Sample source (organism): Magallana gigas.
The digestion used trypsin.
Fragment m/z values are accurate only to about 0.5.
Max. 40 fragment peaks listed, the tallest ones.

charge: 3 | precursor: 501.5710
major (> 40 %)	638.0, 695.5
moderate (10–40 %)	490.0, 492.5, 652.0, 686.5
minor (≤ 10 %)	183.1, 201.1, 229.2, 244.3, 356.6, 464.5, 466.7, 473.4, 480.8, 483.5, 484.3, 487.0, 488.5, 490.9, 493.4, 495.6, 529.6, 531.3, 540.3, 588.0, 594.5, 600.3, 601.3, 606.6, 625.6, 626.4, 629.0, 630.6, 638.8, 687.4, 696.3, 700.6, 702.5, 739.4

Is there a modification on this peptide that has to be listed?
No, there is none to report.

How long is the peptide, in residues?
12 residues long.

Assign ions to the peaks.
ion	m/z
y4	540.3
y9^2+	594.5
y10^2+	638.0
y11^2+	695.5
b2	229.2
b6	702.5
y10-H2O^2+	629.0
y11-H2O^2+	686.5
a2	201.1

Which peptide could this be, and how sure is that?
#1 LDSEKENFYTEK (0.99)

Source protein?
Small ribosomal subunit protein uS15m (A0A8W8J3R2), residues 328 to 339 (other genes whose proteins hold it: 2).